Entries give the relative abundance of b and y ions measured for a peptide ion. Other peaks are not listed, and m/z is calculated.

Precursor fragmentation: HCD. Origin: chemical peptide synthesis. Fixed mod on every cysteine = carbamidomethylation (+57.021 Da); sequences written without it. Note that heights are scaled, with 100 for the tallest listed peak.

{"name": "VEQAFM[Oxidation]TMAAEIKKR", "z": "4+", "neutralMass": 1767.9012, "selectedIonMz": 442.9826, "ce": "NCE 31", "peakList": [[175.119, 47.1, "y(1)"], [216.158, 3.9, "y(3)++"], [229.118, 39.2, "b(2)"], [272.700, 21.6, "y(4)++"], [303.214, 21.6, "y(2)"], [337.221, 11.8, "y(5)++"], [357.177, 29.4, "b(3)"], [372.740, 29.4, "y(6)++"], [408.259, 100.0, "y(7)++"], [428.214, 43.1, "b(4)"], [431.309, 35.3, "y(3)"], [447.905, 3.9, "y(11)+++"], [473.779, 56.9, "y(8)++"], [524.303, 74.5, "y(9)++"], [544.393, 27.4, "y(4)"], [575.282, 29.4, "b(5)"], [597.820, 15.7, "y(10)++"], [671.354, 5.9, "y(11)++"], [673.436, 29.4, "y(5)"], [706.873, 3.9, "y(12)++"], [722.318, 3.9, "b(6)"], [744.473, 39.2, "y(6)"], [815.510, 56.9, "y(7)"], [946.550, 7.8, "y(8)"], [1047.598, 3.9, "y(9)"]]}

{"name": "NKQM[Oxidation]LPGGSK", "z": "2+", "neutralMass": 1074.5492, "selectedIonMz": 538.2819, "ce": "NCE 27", "peakList": [[147.113, 13.0, "y(1)"], [234.145, 7.0, "y(2)"], [243.145, 49.0, "b(2)"], [291.166, 4.0, "y(3)"], [348.188, 6.0, "y(4)"], [371.204, 27.0, "b(3)"], [417.213, 5.0, "y(8)++"], [445.241, 89.0, "y(5)"], [465.229, 2.0, "b(9)++"], [481.260, 59.0, "y(9)++"], [518.239, 9.0, "b(4)"], [558.325, 21.0, "y(6)"], [631.323, 26.0, "b(5)"], [705.360, 46.0, "y(7)"], [728.376, 2.0, "b(6)"], [785.397, 2.0, "b(7)"], [833.419, 100.0, "y(8)"], [842.419, 4.0, "b(8)"], [929.451, 4.0, "b(9)"]]}

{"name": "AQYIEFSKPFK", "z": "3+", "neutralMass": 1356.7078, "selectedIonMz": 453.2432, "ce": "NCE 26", "peakList": [[147.113, 9.0, "y(1)"], [200.103, 64.0, "b(2)"], [294.181, 4.0, "y(2)"], [303.684, 3.0, "y(5)++"], [363.166, 5.0, "b(3)"], [377.218, 7.0, "y(6)++"], [391.234, 28.0, "y(3)"], [441.740, 17.0, "y(7)++"], [498.282, 31.0, "y(8)++"], [519.329, 9.0, "y(4)"], [579.813, 82.0, "y(9)++"], [606.361, 22.0, "y(5)"], [643.843, 5.0, "y(10)++"], [753.429, 41.0, "y(6)"], [882.472, 100.0, "y(7)"], [995.556, 11.0, "y(8)"]]}

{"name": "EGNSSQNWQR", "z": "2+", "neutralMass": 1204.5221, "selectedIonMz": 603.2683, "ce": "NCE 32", "peakList": [[175.119, 51.0, "y(1)"], [187.071, 10.0, "b(2)"], [301.114, 11.0, "b(3)"], [303.178, 47.0, "y(2)"], [366.183, 3.0, "y(5)++"], [388.146, 3.0, "b(4)"], [489.257, 55.0, "y(3)"], [603.300, 100.0, "y(4)"], [731.358, 65.0, "y(5)"], [818.390, 93.0, "y(6)"], [905.422, 60.0, "y(7)"], [1019.465, 14.0, "y(8)"], [1076.487, 7.0, "y(9)"]]}

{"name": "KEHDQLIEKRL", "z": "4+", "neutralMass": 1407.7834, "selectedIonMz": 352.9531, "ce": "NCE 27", "peakList": [[132.102, 4.0, "y(1)"], [198.106, 5.0, "b(3)++"], [208.653, 7.0, "y(3)++"], [255.619, 12.0, "b(4)++"], [258.145, 2.0, "b(2)"], [273.174, 6.0, "y(4)++"], [288.203, 25.0, "y(2)"], [319.648, 11.0, "b(5)++"], [329.716, 20.0, "y(5)++"], [338.870, 2.0, "y(8)+++"], [376.190, 17.0, "b(6)++"], [384.556, 13.0, "y(9)+++"], [386.258, 19.0, "y(6)++"], [395.204, 3.0, "b(3)"], [416.298, 70.0, "y(3)"], [427.570, 21.0, "y(10)+++"], [450.287, 9.0, "y(7)++"], [507.801, 25.0, "y(8)++"], [545.341, 100.0, "y(4)"], [576.330, 2.0, "y(9)++"], [638.289, 8.0, "b(5)"], [658.425, 27.0, "y(5)"], [751.373, 5.0, "b(6)"], [771.509, 7.0, "y(6)"]]}